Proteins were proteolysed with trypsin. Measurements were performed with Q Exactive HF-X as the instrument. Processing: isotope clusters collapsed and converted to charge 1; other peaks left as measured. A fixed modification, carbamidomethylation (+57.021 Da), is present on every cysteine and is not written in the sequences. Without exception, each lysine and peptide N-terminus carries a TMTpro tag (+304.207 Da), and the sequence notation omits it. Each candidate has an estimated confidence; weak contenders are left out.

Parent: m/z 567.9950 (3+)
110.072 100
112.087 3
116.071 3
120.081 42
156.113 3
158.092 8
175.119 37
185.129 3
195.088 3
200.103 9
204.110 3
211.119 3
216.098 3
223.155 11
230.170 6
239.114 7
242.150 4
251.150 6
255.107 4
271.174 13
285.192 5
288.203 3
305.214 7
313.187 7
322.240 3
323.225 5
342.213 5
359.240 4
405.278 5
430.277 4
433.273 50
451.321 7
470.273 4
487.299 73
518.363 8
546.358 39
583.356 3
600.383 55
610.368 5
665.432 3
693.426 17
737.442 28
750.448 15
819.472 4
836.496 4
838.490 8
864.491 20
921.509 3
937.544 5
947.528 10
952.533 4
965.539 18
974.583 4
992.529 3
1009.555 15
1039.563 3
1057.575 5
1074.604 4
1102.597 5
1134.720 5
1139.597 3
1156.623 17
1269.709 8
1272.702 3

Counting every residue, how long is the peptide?
Length: 13 residues.

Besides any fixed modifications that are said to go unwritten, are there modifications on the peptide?
None.

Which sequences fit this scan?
{"QIFGNTHIGAALR": "confident, 99%"}

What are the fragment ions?
110.072 H immonium; 112.087 R-NH3 immonium; 120.081 F immonium; 158.092 y1-NH3; 175.119 y1; 185.129 int(AL); 200.103 int(GAA); 211.119 int(TH-CO); 216.098 int(NT); 223.155 int(HI-CO); 239.114 int(TH); 242.150 int(IGA); 251.150 int(HI); 271.174 y2-NH3; 288.203 y2; 305.214 tag ion; 313.187 int(IGAA); 342.213 y3-NH3; 359.240 y3; 405.278 a1; 430.277 y4; 433.273 b1; 470.273 y5-NH3; 487.299 y5; 518.363 a2; 546.358 b2; 583.356 y6-NH3; 600.383 y6; 665.432 a3; 693.426 b3; 737.442 y7; 750.448 b4; 836.496 a5; 838.490 y8; 864.491 b5; 937.544 a6; 947.528 b6-H2O; 952.533 y9; 965.539 b6; 992.529 y10-NH3; 1009.555 y10; 1074.604 a7; 1102.597 b7; 1139.597 y11-NH3; 1156.623 y11; 1269.709 y12; 1272.702 b9

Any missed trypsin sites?
None present.

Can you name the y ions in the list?
y1, y2, y3, y4, y5, y6, y7, y8, y9, y10, y11 and y12.